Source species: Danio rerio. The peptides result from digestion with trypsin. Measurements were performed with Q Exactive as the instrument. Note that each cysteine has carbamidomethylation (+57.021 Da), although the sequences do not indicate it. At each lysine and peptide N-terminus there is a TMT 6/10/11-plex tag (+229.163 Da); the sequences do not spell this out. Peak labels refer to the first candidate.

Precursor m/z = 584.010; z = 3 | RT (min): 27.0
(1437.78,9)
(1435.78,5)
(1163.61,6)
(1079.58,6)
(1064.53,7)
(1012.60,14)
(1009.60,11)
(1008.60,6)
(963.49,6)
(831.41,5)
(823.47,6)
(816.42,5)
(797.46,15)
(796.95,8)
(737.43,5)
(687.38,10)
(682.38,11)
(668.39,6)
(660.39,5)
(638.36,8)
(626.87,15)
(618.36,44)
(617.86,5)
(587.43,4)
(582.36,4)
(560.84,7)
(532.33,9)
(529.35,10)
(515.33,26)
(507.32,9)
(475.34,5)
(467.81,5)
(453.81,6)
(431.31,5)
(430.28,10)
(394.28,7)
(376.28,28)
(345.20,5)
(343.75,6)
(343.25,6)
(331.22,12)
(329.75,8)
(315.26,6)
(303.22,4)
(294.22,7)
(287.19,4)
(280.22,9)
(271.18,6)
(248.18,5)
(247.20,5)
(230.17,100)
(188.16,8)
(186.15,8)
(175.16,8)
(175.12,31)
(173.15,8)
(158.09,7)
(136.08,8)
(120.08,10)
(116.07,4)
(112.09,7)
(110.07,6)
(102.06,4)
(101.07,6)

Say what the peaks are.
175.12 y_1 +R, 515.33 y_4 +QVL, 687.38 y_6 +GD, 816.42 y_7 +E, 963.49 y_8 +F, 1064.53 y_9 +T, 1163.61 y_10 +V, 587.43 b_1 +K, 294.22 b_1++, 343.75 b_2++ +V, 394.28 b_3++ +T, 467.81 b_4++ +F, 532.33 b_5++ +E, 560.84 b_6++ +G, 618.36 b_7++ +D, 682.38 b_8++ +Q, 158.09 y_1-NH3, 271.18 y_2-NH3, 101.07 imm Q, 102.06 imm E, 112.09 imm R-NH3, 120.08 imm F, 230.17 intact tag

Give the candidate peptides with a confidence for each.
KVTFEGDQVLR (99%)